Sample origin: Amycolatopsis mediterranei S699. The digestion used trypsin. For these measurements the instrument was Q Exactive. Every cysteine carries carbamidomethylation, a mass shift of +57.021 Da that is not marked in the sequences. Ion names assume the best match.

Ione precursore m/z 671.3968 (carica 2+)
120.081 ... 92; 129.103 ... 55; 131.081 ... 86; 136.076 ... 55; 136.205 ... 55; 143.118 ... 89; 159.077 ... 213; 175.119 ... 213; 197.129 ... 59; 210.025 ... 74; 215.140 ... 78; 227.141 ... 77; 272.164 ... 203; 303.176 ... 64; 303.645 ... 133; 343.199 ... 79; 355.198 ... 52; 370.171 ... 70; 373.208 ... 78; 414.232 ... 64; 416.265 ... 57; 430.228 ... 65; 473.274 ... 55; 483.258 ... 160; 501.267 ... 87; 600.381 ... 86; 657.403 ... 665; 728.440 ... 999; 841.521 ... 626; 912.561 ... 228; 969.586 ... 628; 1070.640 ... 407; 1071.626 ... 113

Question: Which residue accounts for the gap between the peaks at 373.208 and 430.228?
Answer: The gap comes to 57.020. The residue that fits is glycine (G), residue mass 57.021.

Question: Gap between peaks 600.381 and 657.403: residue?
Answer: Here the gap is 57.022, a match for glycine (G) with its residue mass of 57.021.

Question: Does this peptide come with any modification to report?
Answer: The answer is no.

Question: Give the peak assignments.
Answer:
- y1 +R, 175.119
- y3 +GA, 303.176
- y4 +L, 416.265
- y6 +AL, 600.381
- y7 +G, 657.403
- y8 +A, 728.440
- y9 +I, 841.521
- y10 +A, 912.561
- y11 +G, 969.586
- y12 +T, 1070.640
- b2 +SA, 159.077
- b3 +L, 272.164
- b4 +T, 373.208
- b5 +G, 430.228
- b6 +A, 501.267
- b4-H2O, 355.198
- b6-H2O, 483.258
- a2, 131.081
- a6, 473.274
- internal-LT-H2O, 197.129
- internal-LT, 215.140
- internal-ALTG, 343.199

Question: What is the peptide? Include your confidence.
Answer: SALTGAIAGALLGAR
Assignment confidence: 99%